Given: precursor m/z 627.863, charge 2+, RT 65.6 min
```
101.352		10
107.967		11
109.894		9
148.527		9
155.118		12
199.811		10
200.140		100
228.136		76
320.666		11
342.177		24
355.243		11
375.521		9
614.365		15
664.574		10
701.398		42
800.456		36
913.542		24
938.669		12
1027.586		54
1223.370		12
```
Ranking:
- NLNLVSSTASIK(+8), 99%
Formula: C47[13C]6H95N13[15N]2O19
Matched intensity: 77%
From protein: Rho GTPase-activating protein 35 (ARHGAP35, Q9NRY4)
Residues: 764-775
Taxon: Homo sapiens
Precursor neutral mass: 1253.711 Da
Residues the ladder does not order: N1-L2, S7-A9, S10-K12
Assigned peaks:
200.140 → a(2)
228.136 → b(2)
342.177 → b(3)
355.243 → y(3)
614.365 → y(6)
701.398 → y(7)
800.456 → y(8)
913.542 → y(9)
1027.586 → y(10)

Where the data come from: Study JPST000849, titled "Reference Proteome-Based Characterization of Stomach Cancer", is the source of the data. The origin of the sample is Homo sapiens. Recorded for this sample: strain: MKN-74; material: cells; health: stomach cancer; fraction: fraction 7. Digested with trypsin. Acquisition details: instrument Q Exactive, fragmentation HCD.